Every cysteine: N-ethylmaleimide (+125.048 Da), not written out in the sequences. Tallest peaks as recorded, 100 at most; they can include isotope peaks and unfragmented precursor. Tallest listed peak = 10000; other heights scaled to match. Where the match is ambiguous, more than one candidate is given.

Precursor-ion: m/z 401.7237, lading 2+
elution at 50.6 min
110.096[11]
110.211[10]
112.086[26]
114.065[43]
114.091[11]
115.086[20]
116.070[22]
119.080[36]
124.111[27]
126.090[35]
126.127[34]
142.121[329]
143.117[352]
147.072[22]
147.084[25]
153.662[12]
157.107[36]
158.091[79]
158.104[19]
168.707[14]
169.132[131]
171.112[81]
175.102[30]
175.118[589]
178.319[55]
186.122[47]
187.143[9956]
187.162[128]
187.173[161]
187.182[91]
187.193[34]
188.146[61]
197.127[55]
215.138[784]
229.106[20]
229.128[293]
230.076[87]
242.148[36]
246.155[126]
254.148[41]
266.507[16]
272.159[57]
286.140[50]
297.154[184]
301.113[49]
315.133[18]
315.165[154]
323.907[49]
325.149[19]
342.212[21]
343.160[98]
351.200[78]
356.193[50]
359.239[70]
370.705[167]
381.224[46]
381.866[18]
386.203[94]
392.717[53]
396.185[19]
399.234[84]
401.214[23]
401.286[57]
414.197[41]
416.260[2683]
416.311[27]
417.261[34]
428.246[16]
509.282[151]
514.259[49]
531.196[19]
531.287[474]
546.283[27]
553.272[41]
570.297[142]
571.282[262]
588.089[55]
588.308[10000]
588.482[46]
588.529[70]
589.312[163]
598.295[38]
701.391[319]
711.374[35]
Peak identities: 175.118 is y1 +R | 246.155 is y2 +A | 359.239 is y3 +I | 416.260 is y4 +G | 531.287 is y5 +D | 588.308 is y6 +G | 701.391 is y7 +I | 351.200 is y7(2+) | 215.138 is b2 +TI | 272.159 is b3 +G | 157.107 is y1-H2O | 158.091 is y1-NH3 | 229.128 is y2-NH3 | 342.212 is y3-NH3 | 399.234 is y4-NH3 | 514.259 is y5-NH3 | 570.297 is y6-H2O | 571.282 is y6-NH3 | 197.127 is b2-H2O | 254.148 is b3-H2O | 187.143 is a2 | 392.717 is precursor-H2O(2+) | 143.117 is internal IG-CO | 171.112 is internal IG | 230.076 is internal GDG | 242.148 is internal GIA | 286.140 is internal IGD | 343.160 is internal IGDG | 112.086 is R-NH3 immonium | 417.261 is y4 isotope | 589.312 is y6 isotope
Putative peptide: TIGDGIAR [99%]
Modifications: none | Elemental formula: C33H59N11O12 | Monoisotopic mass: 801.4345 Da | Precursor mass error: -2.0 ppm | Share of listed intensity explained: 90% | Cleavages seen: 7 of 7 | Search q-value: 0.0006 | Order not fixed by the main ion series: none

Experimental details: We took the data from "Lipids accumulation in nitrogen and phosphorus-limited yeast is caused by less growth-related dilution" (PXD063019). The study covers Yarrowia lipolytica and Rhodotorula toruloides. Sample conditions: strain: IFO0880; material: cells; method: label-free data-dependent acquisition, Orbitrap Fusion Lumos. The peptides come from proteins digested with trypsin. Fragmentation method: HCD.